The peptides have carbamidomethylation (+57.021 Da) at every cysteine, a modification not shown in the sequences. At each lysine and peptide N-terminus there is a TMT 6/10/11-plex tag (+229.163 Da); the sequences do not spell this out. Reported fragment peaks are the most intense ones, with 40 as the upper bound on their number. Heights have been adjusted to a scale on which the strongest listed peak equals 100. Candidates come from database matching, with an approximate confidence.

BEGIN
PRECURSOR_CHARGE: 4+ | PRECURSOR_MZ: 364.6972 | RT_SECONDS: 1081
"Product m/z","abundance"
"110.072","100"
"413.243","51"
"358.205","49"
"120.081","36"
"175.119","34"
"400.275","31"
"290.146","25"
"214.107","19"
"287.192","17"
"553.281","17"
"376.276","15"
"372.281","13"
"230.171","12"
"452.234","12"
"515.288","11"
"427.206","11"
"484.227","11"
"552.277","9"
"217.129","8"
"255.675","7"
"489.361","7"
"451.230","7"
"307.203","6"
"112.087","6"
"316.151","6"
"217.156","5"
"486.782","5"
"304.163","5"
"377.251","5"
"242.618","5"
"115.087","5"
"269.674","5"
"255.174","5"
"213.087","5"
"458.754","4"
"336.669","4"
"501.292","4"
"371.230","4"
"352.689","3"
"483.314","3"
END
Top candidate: GLGRPDFGHDR
Conf.: firm, 99%
Lower-ranked matches: none
PTMs: only the fixed ones; Molecular formula: C60[13C]4H99N20[15N]O18; Precursor mass error: +1.1 ppm; Bond coverage: 8 of 10; Measured neutral mass: 1454.760 Da; Residues the ladder does not order: G3-R4, P5-D6
Peak identities:
110.072 immonium H
112.087 immonium R-17
120.081 immonium F
175.119 y1
213.087 PD internal
214.107 y3^2
230.171 whole tag
242.618 y4^2
287.192 b1
290.146 y2
307.203 b4^2
316.151 y5^2
372.281 a2
400.275 b2
413.243 b6^2
427.206 y3
484.227 y4
486.782 b7^2
515.288 b8^2

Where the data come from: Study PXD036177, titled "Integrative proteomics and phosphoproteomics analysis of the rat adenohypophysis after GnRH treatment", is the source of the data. Taxon: Rattus norvegicus. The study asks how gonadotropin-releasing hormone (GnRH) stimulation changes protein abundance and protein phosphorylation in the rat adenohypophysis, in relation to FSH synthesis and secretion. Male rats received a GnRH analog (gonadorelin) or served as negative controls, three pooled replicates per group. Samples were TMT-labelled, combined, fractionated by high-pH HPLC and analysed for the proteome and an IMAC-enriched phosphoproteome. The sample: material: adenohypophysis; multiplexed conditions: negative control and GnRH (gonadorelin) treated. Proteolytic enzyme: trypsin. Fragment spectra were generated by HCD and measured on Q Exactive HF.